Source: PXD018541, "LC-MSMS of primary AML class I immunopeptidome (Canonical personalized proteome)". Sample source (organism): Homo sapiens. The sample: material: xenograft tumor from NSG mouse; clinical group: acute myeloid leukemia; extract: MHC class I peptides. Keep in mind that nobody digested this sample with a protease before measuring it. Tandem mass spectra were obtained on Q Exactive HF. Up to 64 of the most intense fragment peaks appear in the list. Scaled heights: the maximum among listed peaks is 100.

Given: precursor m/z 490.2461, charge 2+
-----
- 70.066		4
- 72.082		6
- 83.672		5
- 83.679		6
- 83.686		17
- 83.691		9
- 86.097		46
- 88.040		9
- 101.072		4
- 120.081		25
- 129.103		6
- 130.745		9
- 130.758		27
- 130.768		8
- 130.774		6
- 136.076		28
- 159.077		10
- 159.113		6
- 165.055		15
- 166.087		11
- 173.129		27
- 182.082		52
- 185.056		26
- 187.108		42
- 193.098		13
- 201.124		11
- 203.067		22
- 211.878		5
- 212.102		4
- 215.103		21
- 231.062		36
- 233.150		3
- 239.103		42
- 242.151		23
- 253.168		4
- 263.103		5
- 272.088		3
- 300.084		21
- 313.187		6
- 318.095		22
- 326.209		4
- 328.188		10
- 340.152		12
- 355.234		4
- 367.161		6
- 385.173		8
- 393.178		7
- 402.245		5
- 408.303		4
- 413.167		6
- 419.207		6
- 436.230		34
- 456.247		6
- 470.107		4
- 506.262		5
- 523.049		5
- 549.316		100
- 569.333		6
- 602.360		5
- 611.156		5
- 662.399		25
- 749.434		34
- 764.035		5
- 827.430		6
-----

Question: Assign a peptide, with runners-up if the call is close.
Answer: DDSLLRNF
Confidence: 98%

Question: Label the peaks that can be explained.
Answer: 166.087 y1, 436.230 y3, 549.316 y4, 662.399 y5, 749.434 y6, 231.062 b2, 318.095 b3, 263.103 y2-NH3, 419.207 y3-NH3, 300.084 b3-H2O, 413.167 b4-H2O, 88.040 a1, 203.067 a2, 173.129 int(SL-CO), 201.124 int(SL), 86.097 imm(L/I), 120.081 imm(F)

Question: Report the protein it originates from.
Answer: Adenosine deaminase 2 (ADA2, Q9NZK5), residues 179 to 186.

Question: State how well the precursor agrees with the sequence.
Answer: The error is +0.6 ppm, given a calculated m/z of 490.2458.

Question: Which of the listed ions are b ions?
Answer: b2 and b3.

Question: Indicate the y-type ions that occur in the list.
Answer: y1, y3, y4, y5 and y6.